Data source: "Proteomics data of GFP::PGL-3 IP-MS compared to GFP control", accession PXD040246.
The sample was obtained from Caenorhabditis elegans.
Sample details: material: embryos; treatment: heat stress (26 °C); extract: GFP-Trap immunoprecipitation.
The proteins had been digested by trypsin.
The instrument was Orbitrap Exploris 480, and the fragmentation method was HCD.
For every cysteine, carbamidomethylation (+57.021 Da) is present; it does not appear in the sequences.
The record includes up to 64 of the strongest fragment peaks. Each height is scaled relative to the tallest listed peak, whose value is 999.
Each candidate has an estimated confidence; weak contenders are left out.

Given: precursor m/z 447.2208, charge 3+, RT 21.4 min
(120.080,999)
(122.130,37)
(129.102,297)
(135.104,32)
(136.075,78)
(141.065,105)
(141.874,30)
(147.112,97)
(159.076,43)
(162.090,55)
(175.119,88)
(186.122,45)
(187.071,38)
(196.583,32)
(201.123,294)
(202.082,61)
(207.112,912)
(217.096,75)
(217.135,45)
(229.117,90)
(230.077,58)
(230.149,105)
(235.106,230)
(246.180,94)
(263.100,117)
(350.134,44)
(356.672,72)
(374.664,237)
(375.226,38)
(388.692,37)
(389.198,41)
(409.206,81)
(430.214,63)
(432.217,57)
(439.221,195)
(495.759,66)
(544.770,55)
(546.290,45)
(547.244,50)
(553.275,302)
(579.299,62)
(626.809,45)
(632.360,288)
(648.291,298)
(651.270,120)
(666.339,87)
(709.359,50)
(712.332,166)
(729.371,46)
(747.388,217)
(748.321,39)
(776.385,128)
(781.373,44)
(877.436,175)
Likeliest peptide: SFDITKTDQER (high)
Mods: none
Formula: C56H90N16O22
Error: -0.7 ppm
Matched intensity: 61%
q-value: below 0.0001
Protein match: DNA replication licensing factor MCM3 (mcm-3, Q9XVR7)
Organism: Caenorhabditis elegans
Neutral mass: 1338.641 Da
Stretches of unproven order: Q9-E10
Annotation: 175.119 y1, 432.217 y3, 547.244 y4, 648.291 y5, 776.385 y6, 388.692 y6²⁺, 877.436 y7, 439.221 y7²⁺, 495.759 y8²⁺, 553.275 y9²⁺, 626.809 y10²⁺, 235.106 b2, 350.134 b3, 430.214 y7-H2O²⁺, 544.770 y9-NH3²⁺, 217.096 b2-H2O, 207.112 a2, 201.123 int DI-CO, 229.117 int DI, 230.149 int TK, 263.100 int FD, 120.080 imm. F